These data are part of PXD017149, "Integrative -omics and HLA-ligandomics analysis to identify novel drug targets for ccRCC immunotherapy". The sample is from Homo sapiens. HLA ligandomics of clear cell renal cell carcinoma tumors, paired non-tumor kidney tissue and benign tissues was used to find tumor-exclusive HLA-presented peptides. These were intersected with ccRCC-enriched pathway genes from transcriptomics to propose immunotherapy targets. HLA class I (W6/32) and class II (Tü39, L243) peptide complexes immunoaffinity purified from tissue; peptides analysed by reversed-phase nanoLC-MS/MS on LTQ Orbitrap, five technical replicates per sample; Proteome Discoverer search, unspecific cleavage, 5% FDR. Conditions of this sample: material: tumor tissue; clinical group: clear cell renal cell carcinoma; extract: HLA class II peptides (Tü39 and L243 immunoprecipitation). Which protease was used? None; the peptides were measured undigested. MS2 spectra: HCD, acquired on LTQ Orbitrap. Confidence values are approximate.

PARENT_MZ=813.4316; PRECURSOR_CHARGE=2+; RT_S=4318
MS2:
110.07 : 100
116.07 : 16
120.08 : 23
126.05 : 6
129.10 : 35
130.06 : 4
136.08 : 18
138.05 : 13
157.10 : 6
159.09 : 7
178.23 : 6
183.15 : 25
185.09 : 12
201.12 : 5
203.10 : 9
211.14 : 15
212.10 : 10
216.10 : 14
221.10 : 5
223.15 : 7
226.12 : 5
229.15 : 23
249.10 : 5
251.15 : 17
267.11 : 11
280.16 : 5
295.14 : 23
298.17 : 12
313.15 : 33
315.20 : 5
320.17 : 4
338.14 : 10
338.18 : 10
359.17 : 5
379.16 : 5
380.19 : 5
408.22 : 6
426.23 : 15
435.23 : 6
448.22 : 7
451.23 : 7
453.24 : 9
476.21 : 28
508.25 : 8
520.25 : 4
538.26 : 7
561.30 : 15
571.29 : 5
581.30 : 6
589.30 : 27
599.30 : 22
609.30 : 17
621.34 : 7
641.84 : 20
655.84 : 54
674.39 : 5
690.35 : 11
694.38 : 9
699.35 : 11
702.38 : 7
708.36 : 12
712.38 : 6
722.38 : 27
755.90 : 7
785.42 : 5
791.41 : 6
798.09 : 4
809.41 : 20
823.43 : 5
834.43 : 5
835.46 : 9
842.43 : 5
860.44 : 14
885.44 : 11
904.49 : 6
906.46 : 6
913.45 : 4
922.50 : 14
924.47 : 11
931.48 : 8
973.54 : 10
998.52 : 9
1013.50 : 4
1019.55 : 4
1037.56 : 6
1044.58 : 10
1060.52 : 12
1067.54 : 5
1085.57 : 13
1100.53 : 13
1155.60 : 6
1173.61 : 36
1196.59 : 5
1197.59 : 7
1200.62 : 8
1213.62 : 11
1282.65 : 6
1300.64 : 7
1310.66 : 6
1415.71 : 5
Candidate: LPSQYITGLAEHLSP
Probability: 65%
Competing matches: PLSQYITGLAEHLSP (30%)
Two adjacent residues could be the other way round.
Peak annotations (first sequence):
immonium H	110.07
b(12)(2+)	655.84
b(11)	1173.61
internal-PSQ	313.15
internal-PSQY	476.21
b(5)	589.30
a(2)	183.15
internal-PSQ-H2O	295.14
immonium Y	136.08
internal-HL	251.15
y(1)	116.07
b(2)	211.14
a(5)	561.30
b(4)	426.23
b(8)	860.44
internal-SQ	216.10
y(13)(2+)	708.36
y(2)-H2O	185.09
b(3)	298.17
y(13)-H2O(2+)	699.35
y(9)	924.47
internal-EH	267.11
internal-HLS	338.18
b(9)	973.54
b(10)	1044.58
internal-AEH	338.14
y(4)	453.24
y(2)	203.10
y(11)	1200.62
b(14)(2+)	755.90
internal-LAEH	451.23
internal-HL-CO	223.15
b(6)	702.38
b(13)(2+)	712.38
b(12)	1310.66
y(10)	1037.56
b(4)-H2O	408.22
y(4)-H2O	435.23
y(9)-H2O	906.46
b(11)-H2O	1155.60
y(13)	1415.71
internal-LS	201.12
y(8)	823.43
a(6)	674.39
b(7)-H2O	785.42
internal-EHL	380.19
internal-SQY	379.16
b(5)-H2O	571.29
internal-EH-H2O	249.10
b(3)-H2O	280.16
b(8)-H2O	842.43
y(10)-H2O	1019.55
internal-HLS-H2O	320.17